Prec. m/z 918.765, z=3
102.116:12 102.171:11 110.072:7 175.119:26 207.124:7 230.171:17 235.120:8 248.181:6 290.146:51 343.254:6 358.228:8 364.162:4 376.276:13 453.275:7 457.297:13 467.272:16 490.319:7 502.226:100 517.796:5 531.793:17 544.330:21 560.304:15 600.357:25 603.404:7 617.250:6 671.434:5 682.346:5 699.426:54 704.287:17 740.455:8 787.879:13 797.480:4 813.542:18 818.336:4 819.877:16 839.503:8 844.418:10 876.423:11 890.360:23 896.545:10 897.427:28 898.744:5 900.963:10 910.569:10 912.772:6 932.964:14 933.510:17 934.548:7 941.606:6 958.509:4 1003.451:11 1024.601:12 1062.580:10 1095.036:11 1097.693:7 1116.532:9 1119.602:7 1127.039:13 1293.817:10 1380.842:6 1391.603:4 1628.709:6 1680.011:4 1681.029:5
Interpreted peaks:
175.119 y1
290.146 y2
502.226 y4
617.250 y5
704.287 y6
890.360 y7
1003.451 y8
1116.532 y9
1391.603 y11
818.336 y13²⁺
343.254 b1
600.357 b3
699.426 b4
467.272 b6²⁺
1062.580 b7
531.793 b7²⁺
1119.602 b8
560.304 b8²⁺
682.346 b10²⁺
819.877 b12²⁺
876.423 b13²⁺
932.964 b14²⁺
1127.039 b17²⁺
1628.709 y14-CH4SO
671.434 a4
897.427 p-CH4SO³⁺
207.124 internal PH-CO
235.120 internal PH
364.162 internal PHE
110.072 imm. H
230.171 tag ion
Assignment: [TMT6plex]-LQEVPHEGPM[Oxidation]C[Carbamidomethyl]DLLWSDPDDR (secure, 99%)
Chemical formula: C115[13C]4H181N30[15N]O40S2
Calculated monoisotopic mass: 2753.2628 Da
Explained intensity: 64%
Backbone bonds with an ion: 15 of 20
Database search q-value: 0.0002
Measured neutral mass: 2753.273 Da
Order taken from the database: Q2-E3, P5-H6, P9-M10, C11-D12, P18-D19
Further peaks fit a co-eluting peptide: [TMT6plex]-GAVSPVGVQPILNK[TMT6plex]/2 at m/z 919.07, with b2 358.228, y1 376.276, b3 457.297, y2 490.319, b4 544.330, y3 603.404, b6 740.455, y5 813.542, b8 896.545, b9 1024.601, y8 1097.693, y10 1293.817, y11 1380.842

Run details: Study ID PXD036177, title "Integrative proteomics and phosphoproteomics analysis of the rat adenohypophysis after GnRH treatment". The sample was prepared from Rattus norvegicus. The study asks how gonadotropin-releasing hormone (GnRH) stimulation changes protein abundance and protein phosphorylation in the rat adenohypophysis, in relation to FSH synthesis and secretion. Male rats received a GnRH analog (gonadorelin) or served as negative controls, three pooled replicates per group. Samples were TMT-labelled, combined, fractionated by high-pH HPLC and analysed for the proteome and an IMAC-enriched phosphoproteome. The sample: material: adenohypophysis; multiplexed conditions: negative control and GnRH (gonadorelin) treated. Proteolytic enzyme: trypsin. Which instrument and fragmentation? Q Exactive HF and HCD.